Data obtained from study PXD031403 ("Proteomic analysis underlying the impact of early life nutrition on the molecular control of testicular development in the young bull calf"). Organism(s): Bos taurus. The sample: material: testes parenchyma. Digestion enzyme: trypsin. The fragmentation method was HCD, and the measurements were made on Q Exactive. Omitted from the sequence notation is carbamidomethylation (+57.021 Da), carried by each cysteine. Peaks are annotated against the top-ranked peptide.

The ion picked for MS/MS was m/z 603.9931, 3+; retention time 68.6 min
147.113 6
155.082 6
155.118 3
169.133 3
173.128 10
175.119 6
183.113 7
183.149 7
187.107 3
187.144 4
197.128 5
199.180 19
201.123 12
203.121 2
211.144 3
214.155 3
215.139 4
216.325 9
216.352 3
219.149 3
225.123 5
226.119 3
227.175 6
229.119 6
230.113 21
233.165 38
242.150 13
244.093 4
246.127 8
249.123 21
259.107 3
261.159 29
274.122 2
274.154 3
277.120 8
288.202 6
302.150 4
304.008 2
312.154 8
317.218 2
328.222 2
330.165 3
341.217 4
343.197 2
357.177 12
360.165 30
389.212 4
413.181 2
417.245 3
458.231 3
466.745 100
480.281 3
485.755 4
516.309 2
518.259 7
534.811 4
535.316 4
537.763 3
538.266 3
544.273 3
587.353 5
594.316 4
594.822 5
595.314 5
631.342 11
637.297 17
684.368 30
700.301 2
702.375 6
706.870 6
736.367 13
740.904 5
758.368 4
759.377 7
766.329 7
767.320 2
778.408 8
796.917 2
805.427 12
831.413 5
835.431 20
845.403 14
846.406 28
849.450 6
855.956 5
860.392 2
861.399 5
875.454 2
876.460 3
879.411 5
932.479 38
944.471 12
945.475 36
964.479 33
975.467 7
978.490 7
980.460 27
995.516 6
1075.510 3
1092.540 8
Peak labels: 173.128 (a2); 175.119 (y1); 183.113 (b2-18); 201.123 (b2); 288.202 (y2); 312.154 (b3-18); 330.165 (b3); 417.245 (y3); 516.309 (y4); 534.811 (y9(2+)); 535.316 (y9(2+) isotope); 587.353 (y5); 684.368 (y12(2+)); 702.375 (y6); 740.904 (y13(2+)); 796.917 (y14-17(2+)); 805.427 (y14(2+)); 855.956 (y15(2+))
First choice: VTEIPSDLPRDAVELR (high)
Formula: C78H132N22O27
Monoisotopic mass: 1808.9632 Da
Mass error: -3.2 ppm
Bond coverage: 11 of 15
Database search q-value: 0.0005
Species: Bos taurus
Neutral mass: 1808.957 Da
Residues whose order the peaks leave open: P5-D7, L8-R10
Another precursor seems to contribute: EFPGFLENQK (2+), giving 147.113 (y1); 277.120 (b2); 389.212 (y3); 518.259 (y4); 631.342 (y5); 778.408 (y6); 835.431 (y7); 932.479 (y8)